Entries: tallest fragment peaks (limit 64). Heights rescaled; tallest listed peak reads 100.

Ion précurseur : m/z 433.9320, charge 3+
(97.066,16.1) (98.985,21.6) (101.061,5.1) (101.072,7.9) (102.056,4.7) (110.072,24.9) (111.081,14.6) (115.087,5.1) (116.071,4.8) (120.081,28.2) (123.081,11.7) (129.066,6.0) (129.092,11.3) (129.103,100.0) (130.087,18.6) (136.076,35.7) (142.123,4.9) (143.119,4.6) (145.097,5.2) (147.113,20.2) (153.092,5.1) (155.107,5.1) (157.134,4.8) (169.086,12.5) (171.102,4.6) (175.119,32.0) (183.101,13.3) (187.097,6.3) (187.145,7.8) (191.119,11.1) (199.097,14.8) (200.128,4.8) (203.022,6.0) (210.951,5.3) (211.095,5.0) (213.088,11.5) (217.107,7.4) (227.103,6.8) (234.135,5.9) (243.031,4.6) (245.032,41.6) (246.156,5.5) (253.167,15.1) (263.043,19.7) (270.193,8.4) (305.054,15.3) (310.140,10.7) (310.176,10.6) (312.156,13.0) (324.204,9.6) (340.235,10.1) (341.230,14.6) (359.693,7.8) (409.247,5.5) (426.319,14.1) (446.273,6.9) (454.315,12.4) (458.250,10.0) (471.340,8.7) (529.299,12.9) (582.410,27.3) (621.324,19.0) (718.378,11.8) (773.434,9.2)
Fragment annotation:
147.11  y1
310.18  y2
409.25  y3
621.32  y5
718.38  y6
359.69  y6++
270.19  b2
341.23  b3
454.32  b4
582.41  b5
340.24  b6++
446.27  b8++
129.10  y1-H2O
130.09  y1-NH3
253.17  b2-NH3
324.20  b3-NH3
426.32  a4
310.14  PPD internal
312.16  PDV internal
136.08  Y immonium
Leading candidate: LRAIKPPDVYK (firm)
Monoisotopic mass: 1298.7711 Da
Precursor error: +2.4 ppm
Explained intensity: 44%
Bonds covered: 8 of 10
Protein match: Large ribosomal subunit protein uL6 (rplF, A0A0K2G9V7)
Location: 148-158
Taxon: Nitrospira moscoviensis
Peptide ends: one end was not made by the enzyme
Order not shown by the fragments: L1-R2, P7-D8

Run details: Taxon: Nitrospira moscoviensis. Sample conditions: strain: M-1; genome: NZ_CP011801.1; material: cells; medium: NOB mineral salts medium with nitrite; setting: membrane bioreactor, steady state; extract: membrane protein fraction (DDM solubilised). Proteolysis was carried out with trypsin. The peptides were measured on Q Exactive.